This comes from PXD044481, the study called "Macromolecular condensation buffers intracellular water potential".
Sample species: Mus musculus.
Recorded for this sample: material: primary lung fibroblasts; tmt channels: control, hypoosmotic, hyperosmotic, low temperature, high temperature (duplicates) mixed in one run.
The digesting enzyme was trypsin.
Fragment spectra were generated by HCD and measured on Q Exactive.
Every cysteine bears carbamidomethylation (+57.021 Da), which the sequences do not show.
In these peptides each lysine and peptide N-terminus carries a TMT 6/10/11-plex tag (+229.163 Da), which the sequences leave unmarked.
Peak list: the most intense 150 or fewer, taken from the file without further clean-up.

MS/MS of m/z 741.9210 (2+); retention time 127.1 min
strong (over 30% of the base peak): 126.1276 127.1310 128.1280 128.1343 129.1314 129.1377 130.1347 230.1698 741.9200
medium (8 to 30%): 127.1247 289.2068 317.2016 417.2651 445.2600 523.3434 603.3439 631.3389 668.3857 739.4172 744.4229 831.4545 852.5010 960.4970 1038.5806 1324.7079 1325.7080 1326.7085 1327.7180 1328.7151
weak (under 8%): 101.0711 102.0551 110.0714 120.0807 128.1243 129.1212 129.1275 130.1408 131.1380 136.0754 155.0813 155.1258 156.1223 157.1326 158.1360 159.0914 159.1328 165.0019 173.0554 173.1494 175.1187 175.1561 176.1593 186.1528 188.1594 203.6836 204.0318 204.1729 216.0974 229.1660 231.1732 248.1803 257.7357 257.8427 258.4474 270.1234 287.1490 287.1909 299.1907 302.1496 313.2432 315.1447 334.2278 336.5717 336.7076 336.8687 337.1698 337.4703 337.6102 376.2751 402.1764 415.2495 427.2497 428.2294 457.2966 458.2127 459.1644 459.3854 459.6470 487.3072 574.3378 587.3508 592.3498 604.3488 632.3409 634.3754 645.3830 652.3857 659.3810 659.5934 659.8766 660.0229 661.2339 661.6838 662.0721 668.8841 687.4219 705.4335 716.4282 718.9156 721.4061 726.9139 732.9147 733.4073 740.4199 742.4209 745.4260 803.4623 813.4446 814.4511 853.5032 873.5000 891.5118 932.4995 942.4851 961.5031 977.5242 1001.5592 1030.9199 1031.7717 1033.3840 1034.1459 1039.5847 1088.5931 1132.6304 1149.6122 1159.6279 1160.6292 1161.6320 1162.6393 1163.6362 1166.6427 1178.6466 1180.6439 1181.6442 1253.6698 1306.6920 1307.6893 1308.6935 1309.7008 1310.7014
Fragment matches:
- 130.13: tag reporter
- 129.14: tag reporter
- 128.13: tag reporter
- 128.13: tag reporter
- 741.92: p++
- 129.13: tag reporter
- 127.13: tag reporter
- 230.17: intact tag
- 126.13: tag reporter
- 127.12: tag reporter
- 445.26: b2
- 631.34: b3
- 739.42: y4
- 317.20: b1
- 523.34: y2
- 744.42: b4
- 852.50: y5
- 603.34: a3
- 960.50: b6
- 1038.58: y6
- 417.27: a2
- 831.45: b5
- 289.21: a1
- 652.39: y3
- 742.42: p++ isotope
- 659.38: b7++
- 120.08: imm. F
- 130.14: tag reporter
- 716.43: a4
- 131.14: tag reporter
- 427.25: b2-H2O
- 732.91: p-H2O++
- 733.41: p-NH3++
- 1166.64: y7
- 932.50: a6
- 1149.61: y7-NH3
- 942.49: b6-H2O
- 813.44: b5-H2O
- 128.12: tag reporter
- 159.09: imm. W
- 814.45: b5-H2O isotope
- 574.34: int(SEK)
- 102.06: imm. E
- 803.46: a5
- 101.07: imm. Q
- 129.13: tag reporter
- 287.15: int(QW-CO)
- 721.41: y4-H2O
- 659.88: b7++ isotope
- 634.38: y3-H2O
- 487.31: int(EK)
- 632.34: b3 isotope
- 315.14: int(QW)
- 740.42: y4 isotope
- 231.17: intact tag isotope
- 961.50: b6 isotope
- 687.42: int(LSEK)
- 745.43: b4 isotope
- 853.50: y5 isotope
- 604.35: a3 isotope
- 428.23: b2-NH3
- 1039.58: y6 isotope
Suggested sequence: SQWLSEKF (confidence 99%)
Mods: only the fixed ones
Formula: C64[13C]8H109N13[15N]2O18
Monoisotopic mass: 1481.8284 Da
Precursor mass error: -0.6 ppm
Explained intensity: 82%
Bond coverage: 7 of 7
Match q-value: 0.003
Measured neutral mass: 1481.827 Da
Termini: one end was not made by the enzyme
Residues the ladder does not order: none